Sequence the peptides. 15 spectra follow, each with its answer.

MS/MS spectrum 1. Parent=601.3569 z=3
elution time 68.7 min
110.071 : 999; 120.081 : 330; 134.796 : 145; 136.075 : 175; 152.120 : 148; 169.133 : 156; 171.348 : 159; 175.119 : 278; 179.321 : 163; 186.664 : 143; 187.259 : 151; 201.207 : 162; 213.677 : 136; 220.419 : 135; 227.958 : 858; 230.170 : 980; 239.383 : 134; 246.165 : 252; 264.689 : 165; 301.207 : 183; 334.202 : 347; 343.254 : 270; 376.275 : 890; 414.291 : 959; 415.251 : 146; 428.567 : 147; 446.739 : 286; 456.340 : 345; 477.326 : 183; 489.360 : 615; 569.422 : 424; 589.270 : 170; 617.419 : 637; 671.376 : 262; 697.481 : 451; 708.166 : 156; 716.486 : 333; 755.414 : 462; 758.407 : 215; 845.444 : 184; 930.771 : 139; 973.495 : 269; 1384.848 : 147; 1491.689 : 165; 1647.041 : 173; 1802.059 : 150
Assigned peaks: 376.275 y1 +K[TMT6plex]; 489.360 y2 +L; 617.419 y3 +Q; 716.486 y4 +V; 301.207 b1 +[TMT6plex]-A; 414.291 b2 +L; 671.376 b4 +PC[Carbamidomethyl]; 758.407 b5 +S; 845.444 b6 +S; 973.495 b7 +Q; 1802.059 prec; 230.170 tag ion
Proposed peptide: [TMT6plex]-ALPC[Carbamidomethyl]SSQLVQLK[TMT6plex]
Est. probability: 99%
Elemental formula: C74[13C]8H142N18[15N]2O22S
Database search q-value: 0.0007

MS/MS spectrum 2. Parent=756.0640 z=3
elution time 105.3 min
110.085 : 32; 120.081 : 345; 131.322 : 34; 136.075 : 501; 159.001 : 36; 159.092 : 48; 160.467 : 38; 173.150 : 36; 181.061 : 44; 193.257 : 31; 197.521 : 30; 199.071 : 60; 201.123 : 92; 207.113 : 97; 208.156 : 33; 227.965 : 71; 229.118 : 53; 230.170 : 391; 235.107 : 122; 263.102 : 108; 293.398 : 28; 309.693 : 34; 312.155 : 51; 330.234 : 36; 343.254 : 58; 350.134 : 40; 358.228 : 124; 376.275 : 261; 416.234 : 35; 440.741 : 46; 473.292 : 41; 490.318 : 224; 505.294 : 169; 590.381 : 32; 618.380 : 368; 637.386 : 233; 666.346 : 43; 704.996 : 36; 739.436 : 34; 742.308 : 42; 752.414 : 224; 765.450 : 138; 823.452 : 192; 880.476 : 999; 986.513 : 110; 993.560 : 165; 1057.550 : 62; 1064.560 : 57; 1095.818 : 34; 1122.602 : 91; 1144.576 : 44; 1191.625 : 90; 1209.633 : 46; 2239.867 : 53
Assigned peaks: 376.275 y1 +K[TMT6plex]; 490.318 y2 +N; 637.386 y3 +F; 752.414 y4 +D; 823.452 y5 +A; 986.513 y6 +Y; 1057.550 y7 +A; 1144.576 y8 +S; 358.228 b1 +[TMT6plex]-Q; 505.294 b2 +F; 618.380 b3 +L; 765.450 b4 +F; 880.476 b5 +D; 993.560 b6 +L; 1122.602 b7 +E; 1209.633 b8 +S; 473.292 y2-NH3; 1191.625 b8-H2O; 330.234 a1; 590.381 a3; 201.123 internal DL-CO; 207.113 internal AY-CO; 229.118 internal DL; 235.107 internal AY; 263.102 internal FD; 350.134 internal YAD; 120.081 immonium F; 136.075 immonium Y; 230.170 tag ion
Proposed peptide: [TMT6plex]-QFLFDLESAYADFNK[TMT6plex]
Est. probability: 99%
Elemental formula: C101[13C]8H158N20[15N]2O30
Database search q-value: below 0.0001
Protein's organism: Drosophila melanogaster

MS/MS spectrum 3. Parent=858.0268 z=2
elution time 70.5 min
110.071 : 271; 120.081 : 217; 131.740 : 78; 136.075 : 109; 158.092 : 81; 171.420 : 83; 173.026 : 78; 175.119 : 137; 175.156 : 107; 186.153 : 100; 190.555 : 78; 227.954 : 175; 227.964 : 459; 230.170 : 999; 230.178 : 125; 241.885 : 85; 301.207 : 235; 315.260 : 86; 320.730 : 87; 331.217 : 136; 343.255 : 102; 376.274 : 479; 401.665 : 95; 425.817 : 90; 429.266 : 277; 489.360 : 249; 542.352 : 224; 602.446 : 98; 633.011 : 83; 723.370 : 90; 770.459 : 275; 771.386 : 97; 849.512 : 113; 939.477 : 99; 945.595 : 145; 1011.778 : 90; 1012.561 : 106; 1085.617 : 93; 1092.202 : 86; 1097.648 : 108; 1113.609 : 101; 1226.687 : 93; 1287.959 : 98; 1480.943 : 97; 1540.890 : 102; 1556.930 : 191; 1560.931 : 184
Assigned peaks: 376.274 y1 +K[TMT6plex]; 489.360 y2 +L; 602.446 y3 +L; 945.595 y6 +QNT; 301.207 b1 +[TMT6plex]-A; 429.266 b2 +Q; 542.352 b3 +L; 770.459 b5 +LD; 1012.561 b7 +QN; 1113.609 b8 +T; 1226.687 b9 +L; 1085.617 a8; 849.512 prec-NH3^2; 230.170 tag ion
Proposed peptide: [TMT6plex]-AQLLDQNTLLK[TMT6plex]
Est. probability: 99%
Elemental formula: C71[13C]8H137N17[15N]2O22
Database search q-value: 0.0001
Protein's organism: Drosophila melanogaster

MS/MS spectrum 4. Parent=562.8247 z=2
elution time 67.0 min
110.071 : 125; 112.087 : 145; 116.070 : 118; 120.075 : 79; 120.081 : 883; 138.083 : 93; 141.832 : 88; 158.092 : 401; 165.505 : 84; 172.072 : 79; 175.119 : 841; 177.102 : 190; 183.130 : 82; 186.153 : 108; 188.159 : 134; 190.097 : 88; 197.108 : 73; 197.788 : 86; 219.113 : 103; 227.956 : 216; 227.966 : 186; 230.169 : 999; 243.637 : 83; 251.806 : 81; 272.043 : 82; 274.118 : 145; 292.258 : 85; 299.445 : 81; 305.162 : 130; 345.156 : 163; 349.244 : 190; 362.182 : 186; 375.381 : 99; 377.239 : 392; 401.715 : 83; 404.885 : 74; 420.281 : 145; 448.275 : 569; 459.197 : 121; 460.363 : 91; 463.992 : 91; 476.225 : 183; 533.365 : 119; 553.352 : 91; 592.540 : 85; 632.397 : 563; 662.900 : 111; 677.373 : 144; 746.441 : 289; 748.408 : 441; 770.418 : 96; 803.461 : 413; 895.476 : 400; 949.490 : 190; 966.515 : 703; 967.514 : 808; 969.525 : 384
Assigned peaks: 175.119 y1 +R; 677.373 y6; 748.408 y7 +A; 377.239 b1 +[TMT6plex]-F; 448.275 b2 +A; 632.397 b4 +IA; 746.441 b5 +N; 803.461 b6 +G; 158.092 y1-NH3; 305.162 y2-NH3; 362.182 y3-NH3; 476.225 y4-NH3; 349.244 a1; 420.281 a2; 533.365 a3; 172.072 internal NG; 112.087 immonium R-NH3; 120.081 immonium F; 230.169 tag ion
Proposed peptide: [TMT6plex]-FAIANGFR
Est. probability: 99%
Elemental formula: C50[13C]4H82N13[15N]O12
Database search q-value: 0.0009

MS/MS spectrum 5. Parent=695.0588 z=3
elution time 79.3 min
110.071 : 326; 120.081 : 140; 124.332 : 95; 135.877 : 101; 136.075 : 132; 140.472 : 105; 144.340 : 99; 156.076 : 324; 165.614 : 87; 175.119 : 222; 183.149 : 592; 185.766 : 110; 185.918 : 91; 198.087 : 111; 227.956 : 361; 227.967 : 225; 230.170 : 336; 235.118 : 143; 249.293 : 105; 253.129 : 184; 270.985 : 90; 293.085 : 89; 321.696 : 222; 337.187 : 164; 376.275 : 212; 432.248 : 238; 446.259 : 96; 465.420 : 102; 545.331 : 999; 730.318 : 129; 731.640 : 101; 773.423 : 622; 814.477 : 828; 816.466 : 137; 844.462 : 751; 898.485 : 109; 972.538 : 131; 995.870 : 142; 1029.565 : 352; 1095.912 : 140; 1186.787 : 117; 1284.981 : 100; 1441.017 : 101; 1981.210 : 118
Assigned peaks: 175.119 y1 +R; 814.477 y7; 972.538 y9 +SA; 1029.565 y10 +G; 432.248 b2 +[TMT6plex]-AM; 545.331 b3 +L; 773.423 b5 +PM; 844.462 b6 +A; 816.466 a6; 230.170 tag ion
Proposed peptide: [TMT6plex]-AMLPMAPIGSAPSITQIR
Est. probability: 90%
Elemental formula: C89[13C]4H160N23[15N]O25S2
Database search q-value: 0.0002
Protein's organism: Drosophila melanogaster

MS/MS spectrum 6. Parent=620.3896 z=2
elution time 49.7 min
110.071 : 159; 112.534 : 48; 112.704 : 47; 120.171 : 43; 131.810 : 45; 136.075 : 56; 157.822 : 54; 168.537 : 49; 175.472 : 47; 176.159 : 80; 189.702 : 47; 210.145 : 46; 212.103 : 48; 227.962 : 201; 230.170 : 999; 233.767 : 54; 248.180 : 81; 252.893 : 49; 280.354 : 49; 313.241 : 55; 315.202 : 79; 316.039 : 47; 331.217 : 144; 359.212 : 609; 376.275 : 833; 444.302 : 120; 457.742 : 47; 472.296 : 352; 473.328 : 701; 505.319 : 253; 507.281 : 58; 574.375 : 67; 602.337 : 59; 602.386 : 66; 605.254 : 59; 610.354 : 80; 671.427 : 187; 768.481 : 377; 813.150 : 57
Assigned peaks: 376.275 y1 +K[TMT6plex]; 473.328 y2 +P; 574.375 y3 +T; 671.427 y4 +P; 768.481 y5 +P; 359.212 b1 +[TMT6plex]-E; 472.296 b2 +L; 331.217 a1; 444.302 a2; 230.170 tag ion
Proposed peptide: [TMT6plex]-ELPPTPK[TMT6plex]
Est. probability: 99%
Elemental formula: C52[13C]8H100N10[15N]2O15
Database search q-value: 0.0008

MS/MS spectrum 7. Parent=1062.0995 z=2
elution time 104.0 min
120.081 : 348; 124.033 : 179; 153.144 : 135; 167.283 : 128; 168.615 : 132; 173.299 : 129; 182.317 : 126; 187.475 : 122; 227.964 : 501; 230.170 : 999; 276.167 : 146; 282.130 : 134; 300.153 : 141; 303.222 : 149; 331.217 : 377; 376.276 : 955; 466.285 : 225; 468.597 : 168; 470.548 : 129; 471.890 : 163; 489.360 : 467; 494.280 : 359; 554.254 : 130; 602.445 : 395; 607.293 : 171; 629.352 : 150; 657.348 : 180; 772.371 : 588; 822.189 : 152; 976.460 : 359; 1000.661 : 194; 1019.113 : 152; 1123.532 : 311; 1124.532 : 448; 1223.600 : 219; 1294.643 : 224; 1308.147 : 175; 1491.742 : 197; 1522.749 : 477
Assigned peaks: 376.276 y1 +K[TMT6plex]; 489.360 y2 +I; 602.445 y3 +I; 1000.661 y7; 331.217 b1 +[TMT6plex]-T; 494.280 b2 +Y; 657.348 b3 +Y; 772.371 b4 +D; 976.460 b6 +FG; 1123.532 b7 +F; 303.222 a1; 466.285 a2; 629.352 a3; 300.153 internal ALD; 120.081 immonium F; 230.170 tag ion
Proposed peptide: [TMT6plex]-TYYDFGFVALDIIK[TMT6plex]
Est. probability: 99%
Elemental formula: C98[13C]8H157N17[15N]2O26
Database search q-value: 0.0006
Protein's organism: Drosophila melanogaster

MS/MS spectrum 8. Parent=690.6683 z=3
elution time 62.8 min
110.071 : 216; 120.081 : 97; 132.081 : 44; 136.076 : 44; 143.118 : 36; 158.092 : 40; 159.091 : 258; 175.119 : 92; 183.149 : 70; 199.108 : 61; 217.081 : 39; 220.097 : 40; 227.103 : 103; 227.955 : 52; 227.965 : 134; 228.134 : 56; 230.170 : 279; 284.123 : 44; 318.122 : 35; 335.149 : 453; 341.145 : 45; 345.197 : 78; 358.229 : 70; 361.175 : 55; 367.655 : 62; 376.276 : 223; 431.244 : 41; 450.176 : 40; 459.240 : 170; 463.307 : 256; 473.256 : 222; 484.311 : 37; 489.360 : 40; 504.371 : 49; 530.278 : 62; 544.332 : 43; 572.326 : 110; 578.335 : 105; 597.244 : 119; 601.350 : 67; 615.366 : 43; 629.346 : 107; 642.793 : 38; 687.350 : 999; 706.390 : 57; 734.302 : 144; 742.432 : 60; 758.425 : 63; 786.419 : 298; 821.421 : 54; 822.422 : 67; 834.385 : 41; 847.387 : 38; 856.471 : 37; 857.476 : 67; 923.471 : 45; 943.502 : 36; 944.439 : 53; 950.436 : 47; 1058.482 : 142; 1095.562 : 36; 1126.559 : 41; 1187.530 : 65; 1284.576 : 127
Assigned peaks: 175.119 y1 +R; 335.149 y2 +C[Carbamidomethyl]; 450.176 y3 +D; 597.244 y4 +F; 734.302 y5 +H; 367.655 y5^2; 847.387 y6 +I; 944.439 y7 +P; 1058.482 y9 +GG; 1187.530 y10 +E; 1284.576 y11 +P; 642.793 y11^2; 345.197 b1 +[TMT6plex]-D; 459.240 b2 +N; 572.326 b3 +L; 687.350 b4 +D; 786.419 b5 +V; 1126.559 b9; 158.092 y1-NH3; 318.122 y2-NH3; 217.081 y3-NH3^2; 431.244 a2; 544.332 a3; 758.425 a5; 199.108 internal PE-CO; 227.103 internal PE; 228.134 internal NL; 284.123 internal PEG; 341.145 internal PEGG; 110.071 immonium H; 120.081 immonium F; 230.170 tag ion
Proposed peptide: [TMT6plex]-DNLDVPEGGPIHFDC[Carbamidomethyl]R
Est. probability: 99%
Elemental formula: C86[13C]4H137N24[15N]O29S
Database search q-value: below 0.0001

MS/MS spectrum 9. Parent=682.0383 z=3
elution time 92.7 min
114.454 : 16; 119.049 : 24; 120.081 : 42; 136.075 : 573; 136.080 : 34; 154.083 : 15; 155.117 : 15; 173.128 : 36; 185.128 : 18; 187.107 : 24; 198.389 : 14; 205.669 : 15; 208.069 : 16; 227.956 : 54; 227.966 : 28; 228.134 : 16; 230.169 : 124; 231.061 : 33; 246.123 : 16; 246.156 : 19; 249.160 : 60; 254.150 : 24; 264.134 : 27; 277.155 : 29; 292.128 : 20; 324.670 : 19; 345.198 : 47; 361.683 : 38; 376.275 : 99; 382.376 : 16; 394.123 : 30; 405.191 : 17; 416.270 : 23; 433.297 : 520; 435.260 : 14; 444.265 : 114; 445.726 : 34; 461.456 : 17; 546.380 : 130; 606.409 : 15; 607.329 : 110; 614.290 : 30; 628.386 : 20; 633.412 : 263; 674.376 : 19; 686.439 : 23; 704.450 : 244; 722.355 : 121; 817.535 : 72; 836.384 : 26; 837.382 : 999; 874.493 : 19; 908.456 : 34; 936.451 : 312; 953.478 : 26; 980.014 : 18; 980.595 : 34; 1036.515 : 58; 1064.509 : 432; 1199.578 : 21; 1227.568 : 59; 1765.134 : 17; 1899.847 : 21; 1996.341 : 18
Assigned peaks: 376.275 y1 +K[TMT6plex]; 433.297 y2 +G; 546.380 y3 +L; 633.412 y4 +S; 704.450 y5 +A; 817.535 y6 +L; 980.595 y7 +Y; 345.198 b1 +[TMT6plex]-D; 444.265 b2 +V; 607.329 b3 +Y; 722.355 b4 +D; 837.382 b5 +D; 936.451 b6 +V; 1064.509 b7 +Q; 1227.568 b8 +Y; 686.439 y5-H2O; 416.270 a2; 908.456 a6; 1036.515 a7; 1199.578 a8; 185.128 internal LA; 228.134 internal VQ; 231.061 internal DD; 249.160 internal YL-CO; 264.134 internal QY-CO; 277.155 internal YL; 292.128 internal QY; 394.123 internal YDD; 136.075 immonium Y; 230.169 tag ion
Proposed peptide: [TMT6plex]-DVYDDVQYLASLGK[TMT6plex]
Est. probability: 99%
Elemental formula: C87[13C]8H148N18[15N]2O29
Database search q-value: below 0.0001
Protein's organism: Drosophila melanogaster

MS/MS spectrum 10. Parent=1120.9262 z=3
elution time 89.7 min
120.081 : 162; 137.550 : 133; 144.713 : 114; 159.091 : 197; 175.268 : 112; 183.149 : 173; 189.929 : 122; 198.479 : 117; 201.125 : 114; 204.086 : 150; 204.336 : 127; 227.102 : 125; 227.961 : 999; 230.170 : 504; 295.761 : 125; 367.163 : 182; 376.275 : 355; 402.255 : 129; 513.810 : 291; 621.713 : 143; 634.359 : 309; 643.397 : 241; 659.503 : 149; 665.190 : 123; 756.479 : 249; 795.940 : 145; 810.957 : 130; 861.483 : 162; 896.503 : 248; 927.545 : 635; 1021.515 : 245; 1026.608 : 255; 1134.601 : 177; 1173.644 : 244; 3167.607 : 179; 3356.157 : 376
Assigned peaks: 376.275 y1 +K[TMT6plex]; 634.359 y3 +EE; 861.483 y5 +NL; 1021.515 y6 +C[Carbamidomethyl]; 1134.601 y7 +I; 402.255 b2 +[TMT6plex]-AT; 643.397 b4 +LQ; 756.479 b5 +I; 927.545 b7 +GN; 1026.608 b8 +V; 1173.644 b9 +M[Oxidation]; 230.170 tag ion
Proposed peptide: [TMT6plex]-ATLQIGNVM[Oxidation]PLSQMPEGTIIC[Carbamidomethyl]NLEEK[TMT6plex]
Est. probability: 90%
Elemental formula: C139[13C]8H248N34[15N]2O46S3
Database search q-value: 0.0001

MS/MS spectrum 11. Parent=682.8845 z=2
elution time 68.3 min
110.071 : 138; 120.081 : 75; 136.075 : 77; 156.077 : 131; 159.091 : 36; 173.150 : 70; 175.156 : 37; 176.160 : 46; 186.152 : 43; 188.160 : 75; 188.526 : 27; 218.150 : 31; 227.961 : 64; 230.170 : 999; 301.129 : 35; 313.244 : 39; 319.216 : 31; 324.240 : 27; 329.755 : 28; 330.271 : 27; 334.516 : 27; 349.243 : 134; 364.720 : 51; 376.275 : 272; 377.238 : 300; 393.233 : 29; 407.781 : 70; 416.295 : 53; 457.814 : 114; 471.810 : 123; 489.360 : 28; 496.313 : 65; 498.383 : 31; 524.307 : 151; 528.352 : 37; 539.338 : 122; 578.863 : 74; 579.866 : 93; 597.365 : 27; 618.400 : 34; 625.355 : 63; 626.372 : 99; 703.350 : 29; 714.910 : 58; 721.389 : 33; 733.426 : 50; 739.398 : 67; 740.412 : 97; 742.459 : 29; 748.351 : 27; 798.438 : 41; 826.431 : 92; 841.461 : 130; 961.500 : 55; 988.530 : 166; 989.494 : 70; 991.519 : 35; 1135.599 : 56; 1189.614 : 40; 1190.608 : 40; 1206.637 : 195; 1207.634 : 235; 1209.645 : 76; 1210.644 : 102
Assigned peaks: 376.275 y1 +K[TMT6plex]; 539.338 y2 +Y; 626.372 y3 +S; 740.412 y4 +N; 841.461 y5 +T; 988.530 y6 +F; 377.238 b1 +[TMT6plex]-F; 524.307 b2 +F; 625.355 b3 +T; 739.398 b4 +N; 826.431 b5 +S; 989.494 b6 +Y; 721.389 b4-H2O; 349.243 a1; 496.313 a2; 597.365 a3; 798.438 a5; 961.500 a6; 120.081 immonium F; 136.075 immonium Y; 230.170 tag ion
Proposed peptide: [TMT6plex]-FFTNSYK[TMT6plex]
Est. probability: 99%
Elemental formula: C60[13C]8H99N11[15N]2O16
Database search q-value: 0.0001
Protein's organism: Drosophila melanogaster

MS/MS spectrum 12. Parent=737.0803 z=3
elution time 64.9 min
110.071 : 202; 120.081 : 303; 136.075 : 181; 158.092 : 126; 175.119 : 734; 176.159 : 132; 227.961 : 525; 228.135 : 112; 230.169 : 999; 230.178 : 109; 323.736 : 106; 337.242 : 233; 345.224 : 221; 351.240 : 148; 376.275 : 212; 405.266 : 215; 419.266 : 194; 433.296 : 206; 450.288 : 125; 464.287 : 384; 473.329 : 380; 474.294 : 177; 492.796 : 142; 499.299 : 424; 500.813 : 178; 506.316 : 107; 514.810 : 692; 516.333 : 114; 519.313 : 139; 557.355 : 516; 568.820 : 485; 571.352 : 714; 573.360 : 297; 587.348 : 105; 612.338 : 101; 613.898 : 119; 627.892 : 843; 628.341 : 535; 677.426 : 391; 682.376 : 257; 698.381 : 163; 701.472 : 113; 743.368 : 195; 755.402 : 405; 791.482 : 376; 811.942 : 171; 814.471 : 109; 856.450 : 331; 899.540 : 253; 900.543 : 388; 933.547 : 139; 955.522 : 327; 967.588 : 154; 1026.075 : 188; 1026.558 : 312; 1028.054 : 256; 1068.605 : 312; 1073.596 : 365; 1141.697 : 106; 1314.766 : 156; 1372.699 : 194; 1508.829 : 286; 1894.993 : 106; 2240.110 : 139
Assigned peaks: 175.119 y1 +R; 345.224 y3 +AV; 587.348 y5 +LE; 814.471 y7 +NL; 1073.596 y10 +STA; 1372.699 y13 +PSD; 419.266 b3^2 +[TMT6plex]-SK[TMT6plex]Y; 568.820 b6^2 +PSD; 612.338 b7^2 +S; 698.381 b9^2 +TA; 755.402 b10^2 +N; 811.942 b11^2 +L; 158.092 y1-NH3; 136.075 immonium Y; 230.169 tag ion
Proposed peptide: [TMT6plex]-SK[TMT6plex]YPSDSTANLLEAVR
Est. probability: 99%
Elemental formula: C91[13C]8H163N23[15N]2O31
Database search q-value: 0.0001
Protein's organism: Drosophila melanogaster

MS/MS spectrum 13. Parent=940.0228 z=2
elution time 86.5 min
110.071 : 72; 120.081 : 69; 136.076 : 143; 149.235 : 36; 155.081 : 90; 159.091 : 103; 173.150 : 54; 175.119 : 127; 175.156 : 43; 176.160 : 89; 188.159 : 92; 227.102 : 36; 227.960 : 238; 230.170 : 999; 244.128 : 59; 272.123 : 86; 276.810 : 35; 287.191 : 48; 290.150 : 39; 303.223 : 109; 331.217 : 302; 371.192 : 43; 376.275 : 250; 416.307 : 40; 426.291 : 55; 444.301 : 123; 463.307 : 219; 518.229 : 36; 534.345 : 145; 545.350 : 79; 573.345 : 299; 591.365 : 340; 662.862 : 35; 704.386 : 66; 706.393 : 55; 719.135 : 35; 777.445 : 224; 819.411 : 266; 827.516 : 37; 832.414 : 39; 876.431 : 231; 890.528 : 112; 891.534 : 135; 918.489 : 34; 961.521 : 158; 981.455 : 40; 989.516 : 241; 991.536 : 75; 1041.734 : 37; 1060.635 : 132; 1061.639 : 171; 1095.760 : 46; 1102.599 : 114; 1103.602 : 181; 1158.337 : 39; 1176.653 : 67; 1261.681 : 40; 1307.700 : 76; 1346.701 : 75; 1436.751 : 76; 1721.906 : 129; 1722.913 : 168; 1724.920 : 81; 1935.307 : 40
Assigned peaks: 376.275 y1 +K[TMT6plex]; 463.307 y2 +S; 534.345 y3 +A; 591.365 y4 +G; 777.445 y5 +W; 890.528 y6 +L; 1060.635 y8 +GL; 331.217 b1 +[TMT6plex]-T; 444.301 b2 +I; 573.345 b3 +E; 704.386 b4 +M; 819.411 b5 +D; 876.431 b6 +G; 989.516 b7 +L; 1102.599 b8 +L; 426.291 b2-H2O; 303.223 a1; 416.307 a2; 545.350 a3; 961.521 a7; 159.091 immonium W; 230.170 tag ion; 1061.639 y8 13C
Proposed peptide: [TMT6plex]-TIEMDGLLWGASK[TMT6plex]
Est. probability: 99%
Elemental formula: C79[13C]8H141N17[15N]2O24S
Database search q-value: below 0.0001
Protein's organism: Drosophila melanogaster

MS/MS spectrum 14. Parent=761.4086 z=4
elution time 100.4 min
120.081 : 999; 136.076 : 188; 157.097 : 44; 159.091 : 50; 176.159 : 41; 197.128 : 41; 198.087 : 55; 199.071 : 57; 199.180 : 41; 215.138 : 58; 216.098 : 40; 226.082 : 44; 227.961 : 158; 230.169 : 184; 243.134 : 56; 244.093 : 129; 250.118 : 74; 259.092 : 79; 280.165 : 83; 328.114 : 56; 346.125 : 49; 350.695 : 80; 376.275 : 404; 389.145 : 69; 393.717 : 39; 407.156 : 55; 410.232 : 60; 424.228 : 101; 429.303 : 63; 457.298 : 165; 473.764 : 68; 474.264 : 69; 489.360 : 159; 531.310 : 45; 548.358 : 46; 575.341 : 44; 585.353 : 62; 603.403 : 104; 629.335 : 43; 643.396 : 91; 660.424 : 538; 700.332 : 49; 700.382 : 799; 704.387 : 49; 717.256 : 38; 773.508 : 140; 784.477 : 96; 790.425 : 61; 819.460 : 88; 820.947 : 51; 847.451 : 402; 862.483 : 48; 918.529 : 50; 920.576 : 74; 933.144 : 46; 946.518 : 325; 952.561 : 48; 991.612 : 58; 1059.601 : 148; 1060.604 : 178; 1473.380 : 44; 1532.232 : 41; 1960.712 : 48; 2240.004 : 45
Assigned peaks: 376.275 y1 +K[TMT6plex]; 489.360 y2 +L; 603.403 y3 +N; 660.424 y4 +G; 773.508 y5 +I; 920.576 y6 +F; 991.612 y7 +A; 457.298 b3 +[TMT6plex]-AGV; 585.353 b4 +Q; 700.382 b5 +D; 847.451 b6 +F; 946.518 b7 +V; 1059.601 b8 +L; 643.396 y4-NH3; 429.303 a3; 819.460 a6; 918.529 a7; 157.097 internal GV; 198.087 internal QS-H2O; 215.138 internal LE-CO; 216.098 internal QS; 243.134 internal LE; 244.093 internal QD; 259.092 internal EE; 328.114 internal SEE-H2O; 346.125 internal SEE; 389.145 internal ENY-H2O; 407.156 internal ENY; 120.081 immonium F; 136.076 immonium Y; 230.169 tag ion; 1060.604 b8 13C
Proposed peptide: [TMT6plex]-AGVQDFVLLENYQSEEAFIGNLK[TMT6plex]
Est. probability: 99%
Elemental formula: C133[13C]8H218N30[15N]2O42
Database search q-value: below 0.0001

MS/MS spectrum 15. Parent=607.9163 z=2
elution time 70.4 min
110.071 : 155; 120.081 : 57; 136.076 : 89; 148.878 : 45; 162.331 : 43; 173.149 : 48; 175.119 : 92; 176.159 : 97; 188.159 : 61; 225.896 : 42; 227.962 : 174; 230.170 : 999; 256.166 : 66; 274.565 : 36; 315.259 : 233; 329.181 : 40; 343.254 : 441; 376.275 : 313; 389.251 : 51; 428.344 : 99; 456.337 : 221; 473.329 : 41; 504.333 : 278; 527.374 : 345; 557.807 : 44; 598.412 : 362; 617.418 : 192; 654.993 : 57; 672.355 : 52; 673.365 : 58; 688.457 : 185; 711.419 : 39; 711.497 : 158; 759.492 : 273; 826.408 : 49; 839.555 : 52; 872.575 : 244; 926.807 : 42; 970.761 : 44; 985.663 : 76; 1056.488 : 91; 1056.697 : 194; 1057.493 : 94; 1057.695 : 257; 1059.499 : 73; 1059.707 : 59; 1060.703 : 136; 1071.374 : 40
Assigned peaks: 376.275 y1 +K[TMT6plex]; 504.333 y2 +Q; 617.418 y3 +I; 688.457 y4 +A; 759.492 y5 +A; 872.575 y6 +L; 343.254 b1 +[TMT6plex]-L; 456.337 b2 +L; 527.374 b3 +A; 598.412 b4 +A; 711.497 b5 +I; 839.555 b6 +Q; 315.259 a1; 428.344 a2; 256.166 internal LAA; 230.170 tag ion
Proposed peptide: [TMT6plex]-LLAAIQK[TMT6plex]
Est. probability: 99%
Elemental formula: C51[13C]8H105N11[15N]2O13
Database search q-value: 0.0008
Protein's organism: Drosophila melanogaster

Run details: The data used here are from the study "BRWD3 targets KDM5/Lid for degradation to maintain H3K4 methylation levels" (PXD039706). Material from Drosophila melanogaster was analysed. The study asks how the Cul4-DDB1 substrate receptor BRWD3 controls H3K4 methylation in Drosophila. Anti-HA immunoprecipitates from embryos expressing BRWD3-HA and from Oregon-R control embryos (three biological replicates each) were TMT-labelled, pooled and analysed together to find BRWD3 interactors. Enzymatic digestion was performed using trypsin. Instrument: Orbitrap Fusion, HCD.